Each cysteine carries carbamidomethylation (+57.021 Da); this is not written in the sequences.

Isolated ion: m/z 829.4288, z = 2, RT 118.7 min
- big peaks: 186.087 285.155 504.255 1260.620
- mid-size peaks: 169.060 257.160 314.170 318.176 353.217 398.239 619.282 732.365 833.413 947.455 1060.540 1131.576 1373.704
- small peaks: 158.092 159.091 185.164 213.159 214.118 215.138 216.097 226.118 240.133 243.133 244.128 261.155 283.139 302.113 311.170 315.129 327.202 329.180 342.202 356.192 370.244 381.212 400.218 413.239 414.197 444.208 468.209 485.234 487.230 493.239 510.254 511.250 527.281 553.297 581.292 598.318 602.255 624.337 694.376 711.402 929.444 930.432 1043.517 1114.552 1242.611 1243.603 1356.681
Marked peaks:
186.087  b2
285.155  b3
504.255  y4
1260.620  y11
619.282  y5
947.455  y8
1131.576  y10
1060.540  y9
318.176  y3
1373.704  y12
169.060  b2-NH3
257.160  a3
833.413  y7
732.365  y6
314.170  int IEA
398.239  b4
1243.603  y11-NH3
598.318  b6
1242.611  y11-H2O
243.133  int IE
185.164  int VI-CO
261.155  y2
930.432  y8-NH3
527.281  b5
213.159  int VI
581.292  b6-NH3
214.118  int NV
370.244  a4
1114.552  y10-NH3
444.208  int NTID
311.170  int LNT-H2O
216.097  int NT
1043.517  y9-NH3
215.138  int TI
510.254  b5-NH3
342.202  int VIE
158.092  a2
487.230  y4-NH3
302.113  int DW
929.444  y8-H2O
159.091  imm W
1356.681  y12-NH3
381.212  b4-NH3
329.180  int LNT
711.402  b7
327.202  int NVI
602.255  y5-NH3
413.239  int VIEA
400.218  int ALNT
244.128  y2-NH3
694.376  b7-NH3
Sequence: ANVIEALNTIDWGNK
Probability: 99%
Precursor error: -2.5 ppm | Matched intensity: 92% | Bonds covered: 12 of 14 | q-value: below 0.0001 | From protein: L-malyl-CoA/beta-methylmalyl-CoA lyase (mclA, Q5LMF5) | Position in protein: 57-71 | Taxon: Ruegeria pomeroyi | Neutral mass: 1656.843 Da

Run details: Species in the dataset: Alteromonas macleodii and Ruegeria pomeroyi DSS-3. Protein extracts, tryptic digest; trap and C18 Reprosil-Gold nanoLC column, 190 min formic acid/acetonitrile gradient; Orbitrap Fusion, orbitrap MS1 at 240000 resolution, data-dependent ion-trap MS/MS, label-free. Experimental condition: strain: DSS-3; material: cells; medium: acetate. The proteins were cleaved with trypsin. The instrument used was Orbitrap Fusion.